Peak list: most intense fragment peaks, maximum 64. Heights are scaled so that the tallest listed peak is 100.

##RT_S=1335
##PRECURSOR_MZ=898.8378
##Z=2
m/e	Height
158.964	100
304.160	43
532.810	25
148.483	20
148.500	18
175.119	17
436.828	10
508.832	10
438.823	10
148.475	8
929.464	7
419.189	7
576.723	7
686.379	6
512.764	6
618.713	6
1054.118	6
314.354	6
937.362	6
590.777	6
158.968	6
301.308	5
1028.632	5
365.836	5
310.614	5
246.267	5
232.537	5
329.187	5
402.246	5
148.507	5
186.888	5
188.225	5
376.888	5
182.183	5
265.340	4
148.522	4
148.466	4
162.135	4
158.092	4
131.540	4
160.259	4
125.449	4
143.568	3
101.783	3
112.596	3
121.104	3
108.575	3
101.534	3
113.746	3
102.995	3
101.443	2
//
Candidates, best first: {"[+229.1629]-ANRDQDS[+79.9663]S[+79.9663]DDER": "highly likely"}
Formula: C59[13C]4H104N21[15N]O35P2 | Calculated mass: 1795.6614 Da | Matched intensity: 19% | Backbone bonds with an ion: 5 of 11 | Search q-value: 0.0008 | Source protein: DDB1- and CUL4-associated factor 8 (DCAF8, Q5TAQ9) | Residues: 123-134 | Taxon: Homo sapiens | Observed mass: 1795.661 Da
Identified fragments: 175.119 = y1, 304.160 = y2, 419.189 = y3, 686.379 = b4, 929.464 = b6, 158.092 = y1-NH3

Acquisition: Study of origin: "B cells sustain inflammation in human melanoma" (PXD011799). organism=Homo sapiens. Sample details: material: EBV-immortalized B cells (peripheral blood and tumor-associated); extract: TiO2 phosphopeptide enrichment; fraction: 9. Digestion enzyme: trypsin. Tandem mass spectra were obtained on Orbitrap Fusion Lumos by means of HCD fragmentation.